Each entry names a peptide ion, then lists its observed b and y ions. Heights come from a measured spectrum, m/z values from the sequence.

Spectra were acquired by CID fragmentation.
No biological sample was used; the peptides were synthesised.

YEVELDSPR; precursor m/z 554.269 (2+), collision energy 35
175.119  20 = y1
272.172  50 = y2
293.113  569 = b2
294.161  70 = y5++
358.682  20 = y6++
359.204  200 = y3
392.182  160 = b3
408.217  50 = y7++
472.738  30 = y8++
474.231  300 = y4
521.224  160 = b4
587.315  270 = y5
634.308  110 = b5
716.357  490 = y6
749.335  150 = b6
815.426  999 = y7
836.367  40 = b7
933.420  20 = b8
944.468  50 = y8

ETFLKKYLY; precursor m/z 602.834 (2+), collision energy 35
182.081  83 = y1
231.098  36 = b2
295.165  166 = y2
374.224  12 = b6++
378.166  143 = b3
414.255  48 = y6++
455.755  71 = b7++
458.229  83 = y3
487.789  999 = y7++
491.250  83 = b4
512.297  678 = b8++
538.313  654 = y8++
586.324  464 = y4
619.345  24 = b5
714.419  606 = y5
747.440  143 = b6
827.503  333 = y6
910.503  190 = b7
974.571  250 = y7
1023.587  214 = b8

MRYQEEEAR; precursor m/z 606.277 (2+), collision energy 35
175.119  40 = y1
246.156  659 = y2
288.149  80 = b2
375.199  150 = y3
451.212  30 = b3
504.241  230 = y4
540.757  20 = y8++
579.271  60 = b4
633.284  100 = y5
708.313  260 = b5
761.342  90 = y6
837.356  270 = b6
924.406  380 = y7
966.399  999 = b7
1037.436  160 = b8

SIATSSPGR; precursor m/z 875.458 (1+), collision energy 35
329.193  999 = y3
373.208  451 = b4
416.225  758 = y4
460.240  81 = b5
503.257  580 = y5
547.272  210 = b6
604.305  548 = y6
675.342  532 = y7
701.346  64 = b8
788.426  467 = y8

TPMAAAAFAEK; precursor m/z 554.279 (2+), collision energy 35
199.108  115 = b2
276.155  38 = y2
330.148  141 = b3
347.193  90 = y3
354.190  26 = y7++
389.708  13 = y8++
401.185  282 = b4
455.229  320 = y9++
472.222  179 = b5
494.261  192 = y4
503.755  781 = y10++
543.260  115 = b6
565.298  205 = y5
614.297  51 = b7
636.335  512 = y6
707.372  999 = y7
761.365  51 = b8
778.409  833 = y8
832.402  64 = b9
909.450  589 = y9
961.445  90 = b10
1006.503  26 = y10

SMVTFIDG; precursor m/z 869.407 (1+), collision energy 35
304.150  10 = y3
318.148  20 = b3
419.196  40 = b4
451.219  50 = y4
552.266  130 = y5
566.264  360 = b5
651.335  220 = y6
679.348  999 = b6
782.375  190 = y7
794.375  679 = b7

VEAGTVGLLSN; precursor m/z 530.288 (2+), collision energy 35
220.093  266 = y2
229.118  166 = b2
300.155  133 = b3
333.177  400 = y3
357.177  100 = b4
446.261  100 = y4
458.225  500 = b5
503.282  999 = y5
557.293  599 = b6
602.351  699 = y6
614.314  133 = b7
703.398  67 = y7
727.398  633 = b8
760.420  67 = y8
831.457  200 = y9
840.483  566 = b9
927.515  433 = b10

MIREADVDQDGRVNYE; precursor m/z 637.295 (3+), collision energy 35
245.132  30 = b2
311.124  110 = y2
369.182  10 = y6++
408.208  40 = b7++
425.167  50 = y3
426.696  30 = y7++
465.721  90 = b8++
490.725  110 = y8++
524.235  90 = y4
530.276  120 = b4
548.239  80 = y9++
587.264  240 = b10++
597.773  40 = y10++
601.313  50 = b5
615.775  180 = b11++
655.286  10 = y11++
680.336  10 = y5
690.805  10 = y12++
693.825  290 = b12++
716.340  40 = b6
737.358  90 = y6
743.359  370 = b13++
755.326  20 = y13++
800.381  899 = b14++
815.408  100 = b7
833.377  50 = y14++
852.385  70 = y7
881.912  999 = b15++
889.919  20 = y15++
930.435  60 = b8
980.443  100 = y8
1095.470  150 = y9

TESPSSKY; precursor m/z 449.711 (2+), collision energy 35
182.081  40 = y1
231.098  589 = b2
291.150  10 = y5++
310.176  10 = y2
318.130  160 = b3
334.666  50 = y6++
359.174  10 = b7++
397.208  20 = y3
484.240  20 = y4
581.293  310 = y5
589.246  10 = b6
668.325  999 = y6
717.341  60 = b7

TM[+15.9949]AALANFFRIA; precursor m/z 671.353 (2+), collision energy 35
249.090  30 = b2
320.127  30 = b3
359.240  80 = y3
384.214  20 = y6++
391.165  60 = b4
476.274  20 = y8++
504.249  80 = b5
506.309  170 = y4
511.793  50 = y9++
547.311  50 = y10++
570.287  490 = b10++
575.286  120 = b6
620.829  110 = y11++
626.829  999 = b11++
653.377  719 = y5
689.329  30 = b7
767.420  160 = y6
836.397  70 = b8
838.457  220 = y7
951.541  90 = y8
983.466  70 = b9
1022.578  50 = y9
1093.615  130 = y10
1139.567  90 = b10